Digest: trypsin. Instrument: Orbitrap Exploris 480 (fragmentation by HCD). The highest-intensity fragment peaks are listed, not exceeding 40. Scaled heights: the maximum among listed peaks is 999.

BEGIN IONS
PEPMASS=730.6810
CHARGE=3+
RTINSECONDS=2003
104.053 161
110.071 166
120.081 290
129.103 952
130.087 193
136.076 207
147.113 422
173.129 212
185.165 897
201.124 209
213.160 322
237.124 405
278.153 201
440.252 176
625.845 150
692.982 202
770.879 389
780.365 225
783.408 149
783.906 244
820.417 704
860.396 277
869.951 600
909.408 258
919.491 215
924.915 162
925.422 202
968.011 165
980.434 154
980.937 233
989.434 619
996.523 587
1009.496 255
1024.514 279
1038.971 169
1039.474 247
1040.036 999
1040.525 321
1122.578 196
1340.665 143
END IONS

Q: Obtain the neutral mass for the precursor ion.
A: 2189.021 Da, which is the difference m/z − 1.00728 multiplied by 3.

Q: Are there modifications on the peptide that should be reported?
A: No.

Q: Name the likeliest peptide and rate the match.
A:
1) LVEEHEEWTKEMEELMK - 0.99

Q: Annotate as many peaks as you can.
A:
imm(M) 104.05
imm(H) 110.07
y1-H2O 129.10
y1-NH3 130.09
y1 147.11
a2 185.17
b2 213.16
y2 278.15
y16+++ 692.98
y6 780.37
y13++ 860.40
y7 909.41
y14++ 924.92
y14++ 13C 925.42
y15-H2O++ 980.43
y15-H2O++ 13C 980.94
y15++ 989.43
y16++ 1038.97
y16++ 13C 1039.47